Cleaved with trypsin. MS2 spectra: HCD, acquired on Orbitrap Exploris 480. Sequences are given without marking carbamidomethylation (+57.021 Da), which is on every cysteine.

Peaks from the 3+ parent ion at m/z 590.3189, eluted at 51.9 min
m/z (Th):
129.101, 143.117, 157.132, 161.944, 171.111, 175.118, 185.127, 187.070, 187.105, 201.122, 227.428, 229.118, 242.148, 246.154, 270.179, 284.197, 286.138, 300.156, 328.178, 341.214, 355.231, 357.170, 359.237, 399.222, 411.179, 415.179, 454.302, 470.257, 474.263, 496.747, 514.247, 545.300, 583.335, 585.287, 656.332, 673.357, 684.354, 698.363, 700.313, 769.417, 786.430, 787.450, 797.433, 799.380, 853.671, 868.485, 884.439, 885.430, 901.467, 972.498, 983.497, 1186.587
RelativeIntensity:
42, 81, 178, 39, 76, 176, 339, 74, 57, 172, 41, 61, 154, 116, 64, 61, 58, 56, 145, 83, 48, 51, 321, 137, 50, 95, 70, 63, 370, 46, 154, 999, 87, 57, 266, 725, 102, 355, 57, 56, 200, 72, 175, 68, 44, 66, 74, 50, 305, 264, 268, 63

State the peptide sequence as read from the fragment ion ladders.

Precursor record: m/z 590.3189 | charge 3+ | neutral mass 1767.935 Da.

Here is the y series, read from the C-terminus and starting from water plus a proton (19.018):
y1 175.118: +156.100 = R
y2 246.154: +71.036 = A
y3 359.237: +113.083 = L/I
y4 474.263: +115.026 = D
y5 545.300: +71.037 = A
y6 673.357: +128.057 = Q
y7 786.430: +113.073 = L/I
y8 901.467: +115.037 = D
y9 972.498: +71.031 = A
y11 1186.587: +214.089 = a gap that may be D + V (this step gives no order)
From: last y ion; to: whole peptide (MH+); difference: 582.36 = a gap that this step does not resolve

In the b series, reading runs from the N-terminus and begins at a proton (1.007):
b2 185.127: +184.120 = a gap that may be A + L/I (this step gives no order)
b3 284.197: +99.070 = V
b4 341.214: +57.017 = G
b5 454.302: +113.088 = L/I
b6 583.335: +129.033 = E
b7 698.363: +115.028 = D
b8 797.433: +99.070 = V
b 983.497: +186.064 = a gap that may be W, or A + D, or E + G (this step gives no order)

That gives <184.120>VGLEDVADLQADLAR; these steps do not settle the rest. L = Leu or Ile.

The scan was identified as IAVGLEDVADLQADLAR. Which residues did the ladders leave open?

IA accounts for the 184.120 gap (calc. 184.121).
Total: 1767.937 Da calculated, 1767.935 Da from the precursor.

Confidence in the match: almost certain, 99%
Fragment assignments: int. AV-CO = 143.117; a2 = 157.132; int. AV = 171.111; y1 = 175.118; b2 = 185.127; int. AD = 187.070; y4-NH3^2+ = 229.118; int. LQ = 242.148; y2 = 246.154; int. VGL = 270.179; b3 = 284.197; int. DVA = 286.138; y6-H2O^2+ = 328.178; b4 = 341.214; y3 = 359.237; int. VGLE = 399.222; int. GLED = 415.179; b5 = 454.302; y4 = 474.263; y5 = 545.300; b6 = 583.335; y11-NH3^2+ = 585.287; y6-NH3 = 656.332; y6 = 673.357; b7 = 698.363; y7-NH3 = 769.417; y7 = 786.430; b8 = 797.433; y8-NH3 = 884.439; y8 = 901.467; y9 = 972.498; b10 = 983.497; y11 = 1186.587